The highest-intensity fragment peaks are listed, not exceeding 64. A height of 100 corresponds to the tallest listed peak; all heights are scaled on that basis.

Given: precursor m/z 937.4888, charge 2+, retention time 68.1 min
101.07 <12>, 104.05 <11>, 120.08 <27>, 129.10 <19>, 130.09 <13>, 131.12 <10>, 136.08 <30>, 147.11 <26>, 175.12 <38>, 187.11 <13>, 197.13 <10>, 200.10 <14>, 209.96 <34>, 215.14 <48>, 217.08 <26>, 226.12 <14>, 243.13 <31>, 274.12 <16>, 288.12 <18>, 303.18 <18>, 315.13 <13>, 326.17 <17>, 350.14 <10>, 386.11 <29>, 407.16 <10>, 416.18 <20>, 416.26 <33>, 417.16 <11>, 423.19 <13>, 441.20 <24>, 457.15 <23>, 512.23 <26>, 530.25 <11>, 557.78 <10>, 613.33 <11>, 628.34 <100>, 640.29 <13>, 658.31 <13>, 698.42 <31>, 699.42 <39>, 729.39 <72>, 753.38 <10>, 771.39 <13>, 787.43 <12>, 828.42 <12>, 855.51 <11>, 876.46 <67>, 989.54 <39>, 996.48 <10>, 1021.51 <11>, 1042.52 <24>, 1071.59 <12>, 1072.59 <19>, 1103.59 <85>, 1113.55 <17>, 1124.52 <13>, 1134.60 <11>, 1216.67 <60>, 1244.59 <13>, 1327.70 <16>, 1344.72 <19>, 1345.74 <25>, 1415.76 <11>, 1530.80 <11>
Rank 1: EITDAQLNLFTPDIQR, probability 0.99
Elemental formula: C82H132N22O28; Calculated monoisotopic mass: 1872.9581 Da; Explained intensity: 63%; From protein: Protein BZZ1-like (LOC116306435, A0A6P8J2R8); Protein positions: 383-398; Measured neutral mass: 1872.963 Da; Order not shown by the fragments: E1-I2, P12-D13
Matched peaks: {"101.07": "Imm-Q", "120.08": "Imm-F", "175.12": "y1", "200.10": "internal AQ", "215.14": "a2", "217.08": "internal TD", "243.13": "b2", "288.12": "internal TDA", "303.18": "y2", "315.13": "internal DAQ", "326.17": "b3-H2O", "416.18": "internal TDAQ", "416.26": "y3", "441.20": "b4-H2O", "512.23": "b5-H2O", "530.25": "b5", "628.34": "y5", "640.29": "b6-H2O", "658.31": "b6", "729.39": "y6", "753.38": "b7-H2O", "771.39": "b7", "876.46": "y7", "989.54": "y8", "1103.59": "y9", "1216.67": "y10", "1327.70": "y11-NH3", "1344.72": "y11", "1345.74": "y11 13C", "1415.76": "y12", "1530.80": "y13"}

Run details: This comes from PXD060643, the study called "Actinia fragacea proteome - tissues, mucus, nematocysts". Taxon: Actinia fragacea. Sample conditions: extract: SDT buffer protein extract, trypsin digest. The sample was digested using trypsin. Tandem mass spectra were obtained on Q Exactive HF by means of HCD fragmentation.